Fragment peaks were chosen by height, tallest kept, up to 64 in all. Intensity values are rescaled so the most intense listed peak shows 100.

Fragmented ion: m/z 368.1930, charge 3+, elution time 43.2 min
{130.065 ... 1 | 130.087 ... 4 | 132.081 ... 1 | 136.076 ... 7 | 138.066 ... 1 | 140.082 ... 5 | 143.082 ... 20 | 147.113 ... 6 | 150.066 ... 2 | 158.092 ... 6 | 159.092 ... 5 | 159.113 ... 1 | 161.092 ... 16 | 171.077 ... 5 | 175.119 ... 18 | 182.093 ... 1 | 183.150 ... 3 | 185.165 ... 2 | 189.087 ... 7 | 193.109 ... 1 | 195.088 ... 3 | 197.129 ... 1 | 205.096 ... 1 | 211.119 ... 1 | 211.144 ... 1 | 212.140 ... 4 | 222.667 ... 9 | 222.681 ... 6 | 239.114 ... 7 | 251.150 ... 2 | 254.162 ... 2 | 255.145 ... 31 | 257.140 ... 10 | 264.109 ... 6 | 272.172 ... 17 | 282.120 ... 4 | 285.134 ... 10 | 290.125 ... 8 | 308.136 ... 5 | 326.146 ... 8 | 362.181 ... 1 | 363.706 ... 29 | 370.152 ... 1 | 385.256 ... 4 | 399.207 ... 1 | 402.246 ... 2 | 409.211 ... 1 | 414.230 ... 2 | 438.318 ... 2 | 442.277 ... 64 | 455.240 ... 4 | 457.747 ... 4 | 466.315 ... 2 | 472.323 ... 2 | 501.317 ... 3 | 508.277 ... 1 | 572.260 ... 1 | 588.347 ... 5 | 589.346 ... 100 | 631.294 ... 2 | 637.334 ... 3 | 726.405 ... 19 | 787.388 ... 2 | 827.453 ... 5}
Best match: STSTHFGLPR (0.99)
Mods: none | Calculated mass: 1101.5567 Da | Mass error: +0.4 ppm | Explained intensity: 74% | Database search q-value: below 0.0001 | Protein: Hydrolase C777.06c family (KK1_000507, A0A151SHQ2) | Organism: Cajanus cajan
Marked peaks: 158.092 [y1-NH3], 161.092 [a2], 171.077 [b2-H2O], 175.119 [y1], 183.150 [LP-CO internal], 189.087 [b2], 205.096 [FG internal], 211.119 [TH-CO internal], 211.144 [LP internal], 239.114 [TH internal], 254.162 [y2-H2O], 255.145 [y2-NH3], 257.140 [HF-CO internal], 272.172 [y2], 285.134 [HF internal], 308.136 [STH-H2O internal], 326.146 [STH internal], 363.706 [y6^2], 385.256 [y3], 414.230 [y7^2], 442.277 [y4], 455.240 [HFGL internal], 457.747 [y8^2], 589.346 [y5], 726.405 [y6], 827.453 [y7]

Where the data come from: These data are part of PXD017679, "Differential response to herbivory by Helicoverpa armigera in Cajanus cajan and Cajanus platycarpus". The sample derives from Cajanus cajan. Conditions of this sample: material: leaf. enzyme=trypsin. Instrument of acquisition: Q Exactive HF.